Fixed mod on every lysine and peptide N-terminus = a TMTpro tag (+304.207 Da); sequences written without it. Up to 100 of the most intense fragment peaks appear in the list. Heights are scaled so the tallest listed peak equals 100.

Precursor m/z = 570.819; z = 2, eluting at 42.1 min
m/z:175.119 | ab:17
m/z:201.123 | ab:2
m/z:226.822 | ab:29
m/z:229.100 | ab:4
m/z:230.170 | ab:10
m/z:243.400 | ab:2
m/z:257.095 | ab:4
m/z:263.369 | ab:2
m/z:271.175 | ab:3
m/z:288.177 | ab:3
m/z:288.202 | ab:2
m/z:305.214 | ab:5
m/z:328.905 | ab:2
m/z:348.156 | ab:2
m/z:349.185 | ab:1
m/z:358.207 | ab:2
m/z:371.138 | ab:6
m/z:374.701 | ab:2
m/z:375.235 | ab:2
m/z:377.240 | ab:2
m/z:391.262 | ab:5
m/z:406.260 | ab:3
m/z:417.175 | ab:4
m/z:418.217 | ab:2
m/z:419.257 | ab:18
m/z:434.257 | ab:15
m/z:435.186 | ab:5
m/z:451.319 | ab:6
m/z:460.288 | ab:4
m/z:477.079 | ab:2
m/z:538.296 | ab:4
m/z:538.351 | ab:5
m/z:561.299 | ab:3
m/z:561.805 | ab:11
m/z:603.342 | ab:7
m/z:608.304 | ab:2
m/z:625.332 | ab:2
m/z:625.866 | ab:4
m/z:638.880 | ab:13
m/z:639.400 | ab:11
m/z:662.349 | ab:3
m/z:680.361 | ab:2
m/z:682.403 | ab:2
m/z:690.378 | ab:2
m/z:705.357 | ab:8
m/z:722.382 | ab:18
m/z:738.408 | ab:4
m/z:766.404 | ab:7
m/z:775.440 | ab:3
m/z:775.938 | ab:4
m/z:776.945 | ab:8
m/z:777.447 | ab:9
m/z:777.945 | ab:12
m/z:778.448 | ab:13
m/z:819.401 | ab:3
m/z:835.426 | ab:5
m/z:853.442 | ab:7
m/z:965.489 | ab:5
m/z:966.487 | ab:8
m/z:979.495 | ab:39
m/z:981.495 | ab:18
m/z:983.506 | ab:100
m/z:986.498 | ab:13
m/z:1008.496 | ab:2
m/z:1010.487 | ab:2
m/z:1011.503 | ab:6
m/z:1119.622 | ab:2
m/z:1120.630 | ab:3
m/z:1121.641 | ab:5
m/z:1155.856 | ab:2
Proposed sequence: NPSYSLR - near certain
Theoretical neutral mass: 1139.6260 Da; Matched intensity: 23%; Cleavages seen: 6 of 6; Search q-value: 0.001; Order not fixed by the main ion series: none
Peak identities: y1+ 175.12, y2+ 288.20, y3+ 375.24, y4+ 538.30, y5+ 625.33, y6+ 722.38, b1+ 419.26, b3+ 603.34, b4+ 766.40, b5+ 853.44, y2-NH3+ 271.18, y3-NH3+ 358.21, y5-NH3+ 608.30, y6-NH3+ 705.36, b5-H2O+ 835.43, a1+ 391.26, a4+ 738.41, int(PSY) 348.16, int(PSYS) 435.19, whole tag 305.21

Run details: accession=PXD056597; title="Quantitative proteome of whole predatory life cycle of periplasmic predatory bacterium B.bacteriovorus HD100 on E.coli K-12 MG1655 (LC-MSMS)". Sample species: Bdellovibrio bacteriovorus HD100. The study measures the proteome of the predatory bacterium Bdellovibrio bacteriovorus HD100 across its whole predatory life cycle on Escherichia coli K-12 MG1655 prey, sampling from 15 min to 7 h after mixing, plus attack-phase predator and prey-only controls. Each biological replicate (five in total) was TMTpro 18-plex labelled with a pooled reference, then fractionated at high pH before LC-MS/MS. Sample conditions: strain: HD100 and K-12 MG1655; material: cell pellet; genotype: wild type; medium: Ca/HEPES buffer. Protease: trypsin. Recorded on Orbitrap Fusion Lumos.